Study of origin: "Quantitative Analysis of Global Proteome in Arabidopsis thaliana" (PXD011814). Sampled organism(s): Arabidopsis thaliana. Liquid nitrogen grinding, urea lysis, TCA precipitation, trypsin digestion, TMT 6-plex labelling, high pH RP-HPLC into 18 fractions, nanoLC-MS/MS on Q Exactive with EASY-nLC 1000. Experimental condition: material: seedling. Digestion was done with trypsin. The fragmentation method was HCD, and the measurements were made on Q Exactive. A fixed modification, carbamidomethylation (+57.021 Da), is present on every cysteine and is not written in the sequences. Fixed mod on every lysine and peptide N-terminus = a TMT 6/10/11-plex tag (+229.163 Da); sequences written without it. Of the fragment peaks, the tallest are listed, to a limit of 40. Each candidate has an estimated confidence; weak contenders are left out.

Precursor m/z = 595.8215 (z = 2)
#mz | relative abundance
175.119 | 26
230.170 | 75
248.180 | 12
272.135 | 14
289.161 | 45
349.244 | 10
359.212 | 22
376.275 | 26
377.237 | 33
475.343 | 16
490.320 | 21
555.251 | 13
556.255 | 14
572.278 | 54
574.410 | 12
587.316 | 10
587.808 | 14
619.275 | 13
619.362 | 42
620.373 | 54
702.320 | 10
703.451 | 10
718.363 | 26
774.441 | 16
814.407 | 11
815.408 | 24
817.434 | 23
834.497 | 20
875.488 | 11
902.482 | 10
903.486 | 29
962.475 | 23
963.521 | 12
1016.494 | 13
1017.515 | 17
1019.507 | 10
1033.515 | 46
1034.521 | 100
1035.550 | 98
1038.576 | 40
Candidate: FIEPGENR
P(correct): 99%
Modified residues: only the fixed ones
Monoisotopic mass: 1189.6294 Da
Mass error: -0.8 ppm
Intensity explained: 34%
Precursor neutral mass: 1189.628 Da
Residues whose order the peaks leave open: P4-E6
Fragment ions:
ion	m/z
y1	175.119
y2	289.161
y5	572.278
y7	814.407
b1	377.237
b2	490.320
b3	619.362
b6	902.482
y2-NH3	272.135
y5-NH3	555.251
a1	349.244
prec-NH3++	587.316
cleaved tag	230.170